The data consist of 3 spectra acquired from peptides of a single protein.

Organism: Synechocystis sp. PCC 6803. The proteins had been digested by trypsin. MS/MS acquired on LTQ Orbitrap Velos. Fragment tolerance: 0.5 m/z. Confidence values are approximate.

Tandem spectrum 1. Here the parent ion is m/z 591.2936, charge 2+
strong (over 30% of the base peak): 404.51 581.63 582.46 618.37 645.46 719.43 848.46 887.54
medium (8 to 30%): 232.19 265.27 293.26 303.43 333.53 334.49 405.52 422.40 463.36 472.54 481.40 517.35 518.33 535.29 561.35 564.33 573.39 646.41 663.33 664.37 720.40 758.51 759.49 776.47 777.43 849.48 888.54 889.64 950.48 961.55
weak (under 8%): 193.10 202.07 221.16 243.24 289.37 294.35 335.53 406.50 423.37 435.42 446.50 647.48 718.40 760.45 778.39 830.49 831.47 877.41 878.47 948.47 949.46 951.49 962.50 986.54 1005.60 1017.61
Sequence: GYLETGDLTGR
Estimated probability: 0.99
Runners-up: none
Interpreted peaks: 193.10 = a2, 221.16 = b2, 232.19 = y2, 435.42 = a4, 446.50 = y4, 463.36 = b4, 481.40 = y9++, 561.35 = y5, 564.33 = b5, 582.46 = prec-H2O++, 618.37 = y6, 718.40 = b7-H2O, 719.43 = y7, 720.40 = y7 13C, 830.49 = y8-H2O, 848.46 = y8, 849.48 = b8, 950.48 = b9, 951.49 = b9 13C, 961.55 = y9, 962.50 = y9 13C

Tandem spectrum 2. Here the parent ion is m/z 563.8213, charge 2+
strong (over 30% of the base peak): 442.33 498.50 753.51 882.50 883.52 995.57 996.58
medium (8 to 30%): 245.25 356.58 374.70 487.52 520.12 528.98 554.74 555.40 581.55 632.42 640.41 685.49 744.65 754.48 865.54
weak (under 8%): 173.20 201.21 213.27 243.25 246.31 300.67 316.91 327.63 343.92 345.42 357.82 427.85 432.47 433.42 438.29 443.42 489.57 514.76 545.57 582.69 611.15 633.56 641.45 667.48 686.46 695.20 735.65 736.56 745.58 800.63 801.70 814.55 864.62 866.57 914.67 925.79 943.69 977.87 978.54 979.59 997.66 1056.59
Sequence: VLNDPTLELL
Estimated probability: 0.99
Runners-up: none
Interpreted peaks: 213.27 = b2, 245.25 = y2, 442.33 = b4, 443.42 = b4 13C, 487.52 = y4, 554.74 = prec-H2O++, 640.41 = b6, 641.45 = b6 13C, 667.48 = y6-H2O, 685.49 = y6, 686.46 = y6 13C, 736.56 = b7-NH3, 753.51 = b7, 754.48 = b7 13C, 800.63 = y7, 801.70 = y7 13C, 865.54 = b8-NH3, 866.57 = b8-NH3 13C, 882.50 = b8, 883.52 = b8 13C, 914.67 = y8, 978.54 = b9-NH3, 979.59 = b9-NH3 13C, 995.57 = b9, 996.58 = b9 13C

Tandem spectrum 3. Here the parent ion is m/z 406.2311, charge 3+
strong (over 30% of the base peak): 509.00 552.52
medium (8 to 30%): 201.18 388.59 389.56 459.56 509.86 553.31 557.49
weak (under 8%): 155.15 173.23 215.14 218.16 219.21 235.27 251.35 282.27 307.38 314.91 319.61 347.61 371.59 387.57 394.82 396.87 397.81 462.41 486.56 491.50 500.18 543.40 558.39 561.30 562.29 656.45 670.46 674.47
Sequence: LSVDKIVDEAK
Estimated probability: 0.99
Runners-up: none
Interpreted peaks: 173.23 = a2, 201.18 = b2, 218.16 = y2, 459.56 = y8++, 462.41 = y4, 509.00 = y9++, 552.52 = y10++, 561.30 = y5, 562.29 = y5 13C, 674.47 = y6

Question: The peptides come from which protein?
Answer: Delta-aminolevulinic acid dehydratase (hemB, P77969).

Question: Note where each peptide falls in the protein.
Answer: LSVDKIVDEAK (55-65), GYLETGDLTGR (130-140), VLNDPTLELL (141-150).

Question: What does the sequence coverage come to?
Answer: Of the 327 residues in the protein, the peptides cover 32, or 10%.